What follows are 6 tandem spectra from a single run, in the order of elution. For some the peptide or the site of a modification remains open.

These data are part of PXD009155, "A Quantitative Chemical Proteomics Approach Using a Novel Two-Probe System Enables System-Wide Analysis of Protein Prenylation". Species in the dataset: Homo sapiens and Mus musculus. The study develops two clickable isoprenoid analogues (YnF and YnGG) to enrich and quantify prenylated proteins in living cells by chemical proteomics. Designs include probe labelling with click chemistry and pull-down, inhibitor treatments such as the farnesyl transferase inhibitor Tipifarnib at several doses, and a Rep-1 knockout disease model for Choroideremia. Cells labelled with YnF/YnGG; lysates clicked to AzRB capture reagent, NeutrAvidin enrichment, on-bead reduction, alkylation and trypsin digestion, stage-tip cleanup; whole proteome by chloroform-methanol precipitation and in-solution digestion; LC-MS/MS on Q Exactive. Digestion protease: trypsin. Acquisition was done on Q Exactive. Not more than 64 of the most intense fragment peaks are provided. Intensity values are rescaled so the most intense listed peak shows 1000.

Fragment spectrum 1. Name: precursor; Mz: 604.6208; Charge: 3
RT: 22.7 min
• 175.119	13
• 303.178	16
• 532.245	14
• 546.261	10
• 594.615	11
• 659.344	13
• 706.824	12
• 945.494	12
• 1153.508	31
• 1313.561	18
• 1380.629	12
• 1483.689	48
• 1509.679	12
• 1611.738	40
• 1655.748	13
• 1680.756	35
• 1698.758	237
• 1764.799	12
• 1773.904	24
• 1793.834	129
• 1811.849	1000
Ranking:
#1 ISQAVHAAHAEINEAGR plus a calcium ion in place of two protons (+37.947 Da), site not determined	90%
Annotated peaks: 175.119 [y1]; 303.178 [y3]; 546.261 [y5]; 659.344 [y6]; 706.824 [y13^2]; 1153.508 [b11]; 1313.561 [y12]; 1380.629 [b13]; 1483.689 [y14]; 1509.679 [b14]; 1611.738 [y15]; 1680.756 [y16-H2O]; 1698.758 [y16]; 1811.849 [parent]

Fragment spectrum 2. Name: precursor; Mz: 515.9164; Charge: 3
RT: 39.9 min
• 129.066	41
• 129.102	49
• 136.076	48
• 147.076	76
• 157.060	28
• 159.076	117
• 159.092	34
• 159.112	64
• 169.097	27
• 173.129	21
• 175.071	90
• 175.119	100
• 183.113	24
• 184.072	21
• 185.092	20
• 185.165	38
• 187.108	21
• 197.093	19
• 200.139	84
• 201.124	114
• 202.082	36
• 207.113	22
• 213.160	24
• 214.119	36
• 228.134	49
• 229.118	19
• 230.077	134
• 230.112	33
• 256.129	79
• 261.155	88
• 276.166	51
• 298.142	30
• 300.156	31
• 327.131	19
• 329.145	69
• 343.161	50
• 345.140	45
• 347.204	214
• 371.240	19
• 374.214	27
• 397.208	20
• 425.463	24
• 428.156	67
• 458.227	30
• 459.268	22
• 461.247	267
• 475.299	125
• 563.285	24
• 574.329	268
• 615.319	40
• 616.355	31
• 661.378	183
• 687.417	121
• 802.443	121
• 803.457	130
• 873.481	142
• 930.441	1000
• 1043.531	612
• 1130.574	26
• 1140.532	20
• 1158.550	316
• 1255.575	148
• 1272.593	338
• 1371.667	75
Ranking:
#1 SSVNDIGD[-18.0106]DWKATR	50%
#2 SSVNDIGDD[-18.0106]WKATR	40%
The site of the modification is ambiguous.
Annotated peaks for the first candidate: 147.076 [a2]; 157.060 [b2-H2O]; 159.092 [Imm-W]; 159.112 [int(SV-CO)]; 169.097 [int(SV-H2O)]; 175.071 [b2]; 175.119 [y1]; 187.108 [int(SV)]; 200.139 [int(KA)]; 201.124 [int(DI-CO)]; 202.082 [int(ND-CO)]; 214.119 [int(VN)]; 229.118 [int(DI)]; 230.077 [int(ND)]; 256.129 [b3-H2O]; 276.166 [y2]; 329.145 [int(VND)]; 343.161 [int(NDI)]; 347.204 [y3]; 475.299 [y4]; 661.378 [y5]; 930.441 [y8]; 1043.531 [y9]; 1158.550 [y10]; 1255.575 [y11-NH3]; 1272.593 [y11]; 1371.667 [y12]

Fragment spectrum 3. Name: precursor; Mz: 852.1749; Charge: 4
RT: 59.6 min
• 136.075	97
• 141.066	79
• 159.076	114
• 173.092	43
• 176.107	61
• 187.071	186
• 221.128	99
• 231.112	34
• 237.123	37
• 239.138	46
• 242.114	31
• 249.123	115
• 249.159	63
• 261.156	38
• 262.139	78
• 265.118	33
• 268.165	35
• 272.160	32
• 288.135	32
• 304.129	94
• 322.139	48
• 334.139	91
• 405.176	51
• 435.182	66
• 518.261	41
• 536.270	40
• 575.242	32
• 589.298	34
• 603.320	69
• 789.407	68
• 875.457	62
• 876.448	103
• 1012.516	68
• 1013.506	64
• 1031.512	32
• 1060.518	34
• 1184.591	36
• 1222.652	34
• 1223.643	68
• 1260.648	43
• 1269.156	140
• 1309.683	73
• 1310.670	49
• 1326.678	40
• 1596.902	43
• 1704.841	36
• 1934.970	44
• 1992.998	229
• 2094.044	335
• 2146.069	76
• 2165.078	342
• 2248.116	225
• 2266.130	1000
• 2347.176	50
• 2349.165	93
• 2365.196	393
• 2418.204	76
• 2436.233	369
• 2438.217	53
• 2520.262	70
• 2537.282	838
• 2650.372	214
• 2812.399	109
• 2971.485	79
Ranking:
#1 GEFTGTYITAVTATSN[-17.0265]EIKESPLHGTQNTINK	65%
#2 something else	35%
Annotated peaks: 136.075 [Imm-Y]; 159.076 [a2]; 173.092 [int(TA)]; 187.071 [b2]; 221.128 [int(FT-CO)]; 231.112 [int(FT-H2O)]; 237.123 [int(TY-CO)]; 249.123 [int(FT)]; 261.156 [y2]; 265.118 [int(TY)]; 272.160 [int(TAV)]; 304.129 [int(GTY-H2O)]; 322.139 [int(GTY)]; 334.139 [b3]; 575.242 [b6-H2O]; 603.320 [y11-NH3^2]; 875.457 [y8]; 1012.516 [y9]; 1222.652 [y11]; 1269.156 [y24^2]; 1309.683 [y12]; 1992.998 [y18]; 2094.044 [y19]; 2165.078 [y20]; 2248.116 [y21-H2O]; 2266.130 [y21]; 2347.176 [y22-H2O]; 2365.196 [y22]; 2418.204 [y23-H2O]; 2436.233 [y23]; 2520.262 [y24-NH3]; 2537.282 [y24]; 2650.372 [y25]; 2971.485 [y28]

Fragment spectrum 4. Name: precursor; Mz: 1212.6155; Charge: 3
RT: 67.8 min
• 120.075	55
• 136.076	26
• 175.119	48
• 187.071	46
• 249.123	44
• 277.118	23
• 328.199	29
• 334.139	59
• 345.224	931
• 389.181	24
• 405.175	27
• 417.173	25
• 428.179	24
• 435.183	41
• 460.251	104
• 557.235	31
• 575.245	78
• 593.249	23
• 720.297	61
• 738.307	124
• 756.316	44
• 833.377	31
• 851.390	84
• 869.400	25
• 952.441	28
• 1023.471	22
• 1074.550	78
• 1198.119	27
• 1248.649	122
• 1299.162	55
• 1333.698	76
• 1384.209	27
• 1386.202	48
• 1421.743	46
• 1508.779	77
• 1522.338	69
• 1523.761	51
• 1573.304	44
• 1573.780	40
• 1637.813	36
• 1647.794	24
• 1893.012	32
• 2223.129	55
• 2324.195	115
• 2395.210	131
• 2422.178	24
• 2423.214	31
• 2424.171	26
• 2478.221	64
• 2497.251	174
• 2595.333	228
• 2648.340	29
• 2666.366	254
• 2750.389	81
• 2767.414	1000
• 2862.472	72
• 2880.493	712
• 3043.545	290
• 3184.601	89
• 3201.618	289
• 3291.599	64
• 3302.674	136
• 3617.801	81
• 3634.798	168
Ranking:
#1 GEFTGTYITAVTATSNEIKESPLH[+57.0215]GTQNTINKR	15%
#2 GEFTGTYITAVTATSNEIKESPLHGTQNTINK[+57.0215]R	10%
#3 GEFTGTYITAVTATSNEIK[+57.0215]ESPLHGTQNTINKR	5%
#4 something else	70%
The site of the modification is ambiguous.
Annotated peaks for the first candidate: 136.076 [Imm-Y]; 175.119 [y1]; 187.071 [b2]; 249.123 [int(FT)]; 277.118 [int(EF)]; 334.139 [b3]; 417.173 [b4-H2O]; 435.183 [b4]; 575.245 [b6-H2O]; 593.249 [b6]; 738.307 [b7-H2O]; 756.316 [b7]; 851.390 [b8-H2O]; 869.400 [b8]; 952.441 [b9-H2O]; 1023.471 [b10-H2O]; 1198.119 [y21^2]; 1248.649 [y22^2]; 1333.698 [y24^2]; 1384.209 [y25^2]; 1893.012 [y16]; 2223.129 [y19]; 2324.195 [y20]; 2395.210 [y21]; 2478.221 [y22-H2O]; 2595.333 [y23]; 2648.340 [y24-H2O]; 2666.366 [y24]; 2750.389 [y25-NH3]; 2767.414 [y25]; 2862.472 [y26-H2O]; 2880.493 [y26]; 3043.545 [y27]; 3184.601 [y29-NH3]; 3201.618 [y29]; 3302.674 [y30]

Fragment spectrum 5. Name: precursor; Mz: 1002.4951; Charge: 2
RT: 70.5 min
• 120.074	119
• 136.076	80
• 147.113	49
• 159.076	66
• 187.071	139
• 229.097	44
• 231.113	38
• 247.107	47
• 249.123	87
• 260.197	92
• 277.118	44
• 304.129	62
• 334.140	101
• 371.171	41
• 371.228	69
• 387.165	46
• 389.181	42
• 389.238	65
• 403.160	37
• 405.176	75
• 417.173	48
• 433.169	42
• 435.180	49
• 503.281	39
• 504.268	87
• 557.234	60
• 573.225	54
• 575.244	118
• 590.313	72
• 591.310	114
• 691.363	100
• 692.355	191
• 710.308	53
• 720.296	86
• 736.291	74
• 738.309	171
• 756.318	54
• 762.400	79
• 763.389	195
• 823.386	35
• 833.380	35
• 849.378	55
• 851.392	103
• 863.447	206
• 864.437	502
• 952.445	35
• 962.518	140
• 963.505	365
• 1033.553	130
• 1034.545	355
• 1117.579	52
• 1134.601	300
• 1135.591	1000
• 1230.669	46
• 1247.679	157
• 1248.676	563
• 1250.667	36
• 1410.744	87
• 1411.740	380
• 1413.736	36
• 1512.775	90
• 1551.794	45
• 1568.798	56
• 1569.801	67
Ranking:
#1 GEFTGTYITAVTATSN[+0.9840]EIK	95%
Annotated peaks: 136.076 [Imm-Y]; 147.113 [y1]; 159.076 [a2]; 187.071 [b2]; 231.113 [int(FT-H2O)]; 249.123 [int(FT)]; 260.197 [y2]; 277.118 [int(EF)]; 334.140 [b3]; 371.228 [y3-H2O]; 389.238 [y3]; 417.173 [b4-H2O]; 435.180 [b4]; 504.268 [y4]; 575.244 [b6-H2O]; 591.310 [y5]; 692.355 [y6]; 738.309 [b7-H2O]; 756.318 [b7]; 763.389 [y7]; 851.392 [b8-H2O]; 864.437 [y8]; 952.445 [b9-H2O]; 963.505 [y9]; 1034.545 [y10]; 1117.579 [y11-H2O]; 1135.591 [y11]; 1230.669 [y12-H2O]; 1248.676 [y12]; 1411.740 [y13]; 1512.775 [y14]; 1551.794 [y15-H2O]; 1569.801 [y15]

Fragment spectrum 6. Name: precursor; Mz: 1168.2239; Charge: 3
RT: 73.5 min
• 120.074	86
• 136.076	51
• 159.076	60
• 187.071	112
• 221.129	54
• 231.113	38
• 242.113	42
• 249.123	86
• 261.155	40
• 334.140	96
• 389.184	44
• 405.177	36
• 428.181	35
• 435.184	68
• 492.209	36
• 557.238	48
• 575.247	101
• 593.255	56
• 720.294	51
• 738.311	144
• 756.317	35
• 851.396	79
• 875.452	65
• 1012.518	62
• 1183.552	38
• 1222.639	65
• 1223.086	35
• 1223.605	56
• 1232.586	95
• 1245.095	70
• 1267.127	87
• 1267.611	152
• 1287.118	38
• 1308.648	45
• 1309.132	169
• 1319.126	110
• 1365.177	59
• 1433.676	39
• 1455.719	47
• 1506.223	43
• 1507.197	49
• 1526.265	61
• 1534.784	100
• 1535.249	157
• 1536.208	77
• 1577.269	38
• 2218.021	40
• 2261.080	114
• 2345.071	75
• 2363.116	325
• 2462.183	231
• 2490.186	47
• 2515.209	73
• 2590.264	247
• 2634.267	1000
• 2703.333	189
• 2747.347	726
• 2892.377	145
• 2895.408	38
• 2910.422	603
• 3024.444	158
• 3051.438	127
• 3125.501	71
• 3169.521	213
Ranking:
#1 GEFTGTYITAVTATSNEIKES[+79.9663]PLHGTQNTINK	75%
#2 GEFTGTYITAVTATS[+79.9663]NEIKESPLHGTQNTINK	5%
#3 something else	20%
The site of the modification is ambiguous.
Annotated peaks for the first candidate: 136.076 [Imm-Y]; 159.076 [a2]; 187.071 [b2]; 221.129 [int(FT-CO)]; 231.113 [int(FT-H2O)]; 249.123 [int(FT)]; 261.155 [y2]; 334.140 [b3]; 435.184 [b4]; 492.209 [b5]; 575.247 [b6-H2O]; 593.255 [b6]; 738.311 [b7-H2O]; 756.317 [b7]; 851.396 [b8-H2O]; 875.452 [y8]; 1012.518 [y9]; 1222.639 [y11]; 1223.086 [y22-NH3^2]; 1223.605 [b12-H2O]; 1267.127 [y23^2]; 1308.648 [y24-H2O^2]; 1309.132 [y24-NH3^2]; 1365.177 [y25-H2O^2]; 1455.719 [y26^2]; 1506.223 [y27^2]; 1526.265 [y28-NH3^2]; 2345.071 [y21-H2O]; 2363.116 [y21]; 2462.183 [y22]; 2515.209 [y23-H2O]; 2634.267 [y24]; 2747.347 [y25]; 2892.377 [y26-H2O]; 2910.422 [y26]; 3051.438 [y28-NH3]; 3169.521 [y29]